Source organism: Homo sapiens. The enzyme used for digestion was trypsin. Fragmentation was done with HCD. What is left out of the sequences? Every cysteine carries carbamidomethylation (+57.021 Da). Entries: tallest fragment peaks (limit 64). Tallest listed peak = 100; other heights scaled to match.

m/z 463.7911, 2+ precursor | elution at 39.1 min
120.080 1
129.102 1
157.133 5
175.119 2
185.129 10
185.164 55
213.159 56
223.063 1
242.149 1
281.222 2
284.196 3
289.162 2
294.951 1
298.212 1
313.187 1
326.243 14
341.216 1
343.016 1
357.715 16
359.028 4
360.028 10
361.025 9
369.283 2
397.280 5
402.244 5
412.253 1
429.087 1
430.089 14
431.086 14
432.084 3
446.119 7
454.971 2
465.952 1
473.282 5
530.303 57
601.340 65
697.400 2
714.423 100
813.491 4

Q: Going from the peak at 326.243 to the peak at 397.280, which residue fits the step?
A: The residue mass of alanine (A) is 71.037, which matches the gap of 71.037.

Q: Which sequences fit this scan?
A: LVIAGALNR
Certainty: 0.99
Other candidates: nothing close

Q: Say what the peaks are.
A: y7 (714.423) | y6 (601.340) | y5 (530.303) | b2 (213.159) | a2 (185.164) | y7++ (357.715) | b3 (326.243) | internal IA (185.129) | internal IA-CO (157.133) | y3 (402.244) | b4 (397.280) | y4 (473.282) | y8 (813.491) | internal VIA (284.196) | a4 (369.283) | y2 (289.162) | y1 (175.119) | y7-NH3 (697.400) | internal IAG (242.149) | internal IAGA (313.187) | internal VIAG (341.216)

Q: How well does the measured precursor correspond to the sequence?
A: By calculation the m/z is 463.7927, which means an error of -3.5 ppm.

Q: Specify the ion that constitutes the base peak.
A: You are looking at y7 at m/z 714.423, which corresponds to the last 7 residues (IAGALNR), charge 1+.

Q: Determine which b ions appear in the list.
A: b2, b3 and b4.

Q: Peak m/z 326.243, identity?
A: m/z 326.243 is identified as b3, representing the first 3 residues (LVI), charge 1+.